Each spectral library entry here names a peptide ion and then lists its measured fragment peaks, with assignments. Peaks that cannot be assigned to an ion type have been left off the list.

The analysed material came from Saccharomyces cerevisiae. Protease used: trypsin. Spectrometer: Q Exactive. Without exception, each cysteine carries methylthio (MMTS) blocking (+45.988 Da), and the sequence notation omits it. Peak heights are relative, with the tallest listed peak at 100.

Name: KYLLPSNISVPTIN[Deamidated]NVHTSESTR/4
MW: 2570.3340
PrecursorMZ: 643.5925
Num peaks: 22
281.12 27 internal PSN-H2O
299.13 65 internal PSN
405.25 11 b3
412.22 46 internal LPSN
427.22 13 internal PTIN[Deamidated]
486.24 20 y13 3+
518.33 44 b4
573.26 30 y10 2+
579.28 23 y5
629.81 26 y11 2+
680.32 55 y6
719.85 23 y13-H2O 2+
720.35 24 y13-NH3 2+
728.86 100 y13 2+
778.39 12 y14 2+
816.46 46 b7
817.37 58 y7
916.44 12 y8
998.56 29 b9-H2O
1030.49 24 y9
1145.51 53 y10
1258.60 11 y11
P(correct): 90%
Other contenders: KYLLPSNISVPTINN[Deamidated]VHTSESTR	5%